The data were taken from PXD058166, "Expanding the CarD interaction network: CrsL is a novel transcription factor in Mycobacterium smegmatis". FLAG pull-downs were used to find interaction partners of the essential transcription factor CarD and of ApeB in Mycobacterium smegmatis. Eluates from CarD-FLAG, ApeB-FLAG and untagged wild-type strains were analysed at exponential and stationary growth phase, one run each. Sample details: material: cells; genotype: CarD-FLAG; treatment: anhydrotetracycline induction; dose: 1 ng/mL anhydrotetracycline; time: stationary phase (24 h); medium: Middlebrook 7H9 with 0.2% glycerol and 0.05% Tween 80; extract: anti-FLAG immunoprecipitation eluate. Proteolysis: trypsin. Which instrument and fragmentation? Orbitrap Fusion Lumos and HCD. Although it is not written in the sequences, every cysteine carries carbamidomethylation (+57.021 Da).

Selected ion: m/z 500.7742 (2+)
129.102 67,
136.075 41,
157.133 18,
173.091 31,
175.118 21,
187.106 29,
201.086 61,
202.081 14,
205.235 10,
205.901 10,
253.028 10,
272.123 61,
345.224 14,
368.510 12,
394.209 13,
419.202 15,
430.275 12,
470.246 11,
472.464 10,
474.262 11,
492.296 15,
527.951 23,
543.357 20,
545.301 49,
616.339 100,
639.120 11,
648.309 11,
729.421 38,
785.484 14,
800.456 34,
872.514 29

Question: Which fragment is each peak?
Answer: a2 173.091; y1 175.118; b2 201.086; b3 272.123; y3 345.224; y4 474.262; y5 545.301; y6 616.339; y7 729.421; y8 800.456

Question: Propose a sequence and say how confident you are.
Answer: AEALAAEVAR
Confidence in the match: 0.99

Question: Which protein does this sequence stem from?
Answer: Isoniazid inducible gene protein IniA (iniA, I7FE16), residues 423 to 432; number of other genes with the same peptide: 1.

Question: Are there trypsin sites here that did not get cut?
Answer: None present.

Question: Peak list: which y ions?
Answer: y1, y3, y4, y5, y6, y7 and y8.